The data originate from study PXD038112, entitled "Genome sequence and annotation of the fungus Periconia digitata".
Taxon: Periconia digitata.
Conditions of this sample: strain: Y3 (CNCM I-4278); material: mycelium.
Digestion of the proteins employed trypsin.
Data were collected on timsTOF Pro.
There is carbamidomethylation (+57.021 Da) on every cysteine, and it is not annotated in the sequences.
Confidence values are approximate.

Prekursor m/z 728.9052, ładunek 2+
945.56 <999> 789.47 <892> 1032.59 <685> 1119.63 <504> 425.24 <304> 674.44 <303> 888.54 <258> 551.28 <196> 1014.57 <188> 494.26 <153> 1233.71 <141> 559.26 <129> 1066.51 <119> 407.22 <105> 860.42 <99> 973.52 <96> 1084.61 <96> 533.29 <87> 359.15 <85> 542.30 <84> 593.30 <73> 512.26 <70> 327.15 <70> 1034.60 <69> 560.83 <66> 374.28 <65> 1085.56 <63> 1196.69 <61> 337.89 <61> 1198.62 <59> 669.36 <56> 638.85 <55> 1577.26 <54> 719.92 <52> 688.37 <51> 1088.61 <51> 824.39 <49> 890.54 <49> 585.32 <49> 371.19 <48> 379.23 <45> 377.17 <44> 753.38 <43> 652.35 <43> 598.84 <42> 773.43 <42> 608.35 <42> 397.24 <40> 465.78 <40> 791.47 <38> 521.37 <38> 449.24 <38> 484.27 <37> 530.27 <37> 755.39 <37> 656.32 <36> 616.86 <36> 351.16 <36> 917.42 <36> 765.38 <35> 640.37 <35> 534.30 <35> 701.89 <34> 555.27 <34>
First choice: (-17.03)-QILSSGVDSTLLIK
Estimated confidence: 0.99
Modifications: cyclisation to pyroglutamate on the N-terminus; Elemental formula: C65H113N15O22; Share of listed intensity explained: 63%; Backbone bonds with an ion: 7 of 13; Source protein: Catalase-peroxidase (katG, A0A9W4U6S2); Position in protein: 473-486; Protein's organism: Periconia digitata
Fragment ions:
m/z 674.44: y(6)+
m/z 789.47: y(7)+
m/z 888.54: y(8)+
m/z 945.56: y(9)+
m/z 1032.59: y(10)+
m/z 1119.63: y(11)+
m/z 616.86: y(12)++
m/z 425.24: b(4)+
m/z 512.26: b(5)+
m/z 1014.57: y(10)-H2O+
m/z 608.35: y(12)-NH3++
m/z 407.22: b(4)-H2O+
m/z 494.26: b(5)-H2O+
m/z 551.28: b(6)-H2O+
m/z 765.38: b(8)-H2O+
m/z 719.92: p-H2O++